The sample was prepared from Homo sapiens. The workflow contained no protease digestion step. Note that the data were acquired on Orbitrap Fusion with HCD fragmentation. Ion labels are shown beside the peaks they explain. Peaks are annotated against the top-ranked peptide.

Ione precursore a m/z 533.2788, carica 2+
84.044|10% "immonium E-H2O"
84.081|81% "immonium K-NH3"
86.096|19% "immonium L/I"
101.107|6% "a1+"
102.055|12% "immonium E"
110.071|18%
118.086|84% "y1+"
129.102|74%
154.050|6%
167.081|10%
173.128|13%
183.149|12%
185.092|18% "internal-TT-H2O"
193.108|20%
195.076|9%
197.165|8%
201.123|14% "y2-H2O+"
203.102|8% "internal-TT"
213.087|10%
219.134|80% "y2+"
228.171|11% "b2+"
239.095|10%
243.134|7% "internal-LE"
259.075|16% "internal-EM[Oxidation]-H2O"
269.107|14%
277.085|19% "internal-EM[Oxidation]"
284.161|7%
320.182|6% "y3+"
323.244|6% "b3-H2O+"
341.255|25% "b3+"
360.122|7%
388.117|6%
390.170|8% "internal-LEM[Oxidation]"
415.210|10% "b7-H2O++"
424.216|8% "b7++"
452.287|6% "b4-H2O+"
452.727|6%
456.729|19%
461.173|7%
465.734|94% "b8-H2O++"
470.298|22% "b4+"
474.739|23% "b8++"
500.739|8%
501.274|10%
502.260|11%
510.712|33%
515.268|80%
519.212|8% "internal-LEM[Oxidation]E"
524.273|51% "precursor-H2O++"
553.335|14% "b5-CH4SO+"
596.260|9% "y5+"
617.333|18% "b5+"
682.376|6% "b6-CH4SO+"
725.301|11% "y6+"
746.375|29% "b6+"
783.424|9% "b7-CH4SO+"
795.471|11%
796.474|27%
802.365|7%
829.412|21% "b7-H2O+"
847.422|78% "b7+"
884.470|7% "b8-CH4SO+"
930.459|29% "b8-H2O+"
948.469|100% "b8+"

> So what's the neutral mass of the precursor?
1064.543 Da, from (m/z − 1.00728) × 2.

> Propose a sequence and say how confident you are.
KVLEM[Oxidation]ETTV
Match confidence: 99%

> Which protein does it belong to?
E3 ubiquitin-protein ligase BRE1B (RNF40, O75150), residues 271 to 279.

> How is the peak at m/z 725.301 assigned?
For m/z 725.301, the assignment is y6+: the last 6 residues (EMETTV), charge 1+.

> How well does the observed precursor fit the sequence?
Against the calculated m/z of 533.2785, the error is +0.6 ppm.